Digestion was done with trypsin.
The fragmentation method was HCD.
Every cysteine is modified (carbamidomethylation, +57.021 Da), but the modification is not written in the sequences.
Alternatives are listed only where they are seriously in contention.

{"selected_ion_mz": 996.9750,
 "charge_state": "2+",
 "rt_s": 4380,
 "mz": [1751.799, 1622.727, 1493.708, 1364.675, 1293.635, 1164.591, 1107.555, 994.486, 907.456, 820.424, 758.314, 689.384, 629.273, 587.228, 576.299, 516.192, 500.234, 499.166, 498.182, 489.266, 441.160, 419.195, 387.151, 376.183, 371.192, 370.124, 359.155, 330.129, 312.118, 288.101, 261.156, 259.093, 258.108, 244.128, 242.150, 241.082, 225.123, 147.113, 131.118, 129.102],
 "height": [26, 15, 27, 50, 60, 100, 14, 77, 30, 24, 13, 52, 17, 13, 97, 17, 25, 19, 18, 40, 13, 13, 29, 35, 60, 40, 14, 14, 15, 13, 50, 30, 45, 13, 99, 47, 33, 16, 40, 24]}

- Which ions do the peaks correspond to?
  147.113 = y1 | 261.156 = y2 | 376.183 = y3 | 489.266 = y4 | 576.299 = y5 | 689.384 = y6 | 820.424 = y7 | 907.456 = y8 | 994.486 = y9 | 1164.591 = y11 | 1293.635 = y12 | 1364.675 = y13 | 1493.708 = y14 | 1751.799 = y16 | 242.150 = b2 | 371.192 = b3 | 500.234 = b4 | 629.273 = b5 | 129.102 = y1-H2O | 244.128 = y2-NH3 | 359.155 = y3-NH3 | 225.123 = b2-NH3 | 241.082 = internal EE-H2O | 258.108 = internal QE | 259.093 = internal EE | 312.118 = internal EEA-H2O | 330.129 = internal EEA | 387.151 = internal QEE | 419.195 = internal ISSM | 516.192 = internal QEEE

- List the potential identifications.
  {"IQEEEAEGISSMLSLN[Deamidated]NK": "fairly confident, 95%"}

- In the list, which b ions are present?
  b2, b3, b4 and b5.

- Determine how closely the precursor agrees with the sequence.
  Using the theoretical m/z of 996.9752, one obtains an error of -0.2 ppm.

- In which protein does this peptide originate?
  Inositol 1,4,5-trisphosphate-gated calcium channel ITPR3 (ITPR3, Q14573), residues 2077 to 2094.

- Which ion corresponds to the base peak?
  m/z 1164.591 is assigned as y11, that is, the last 11 residues (GISSMLSLNNK), charge 1+.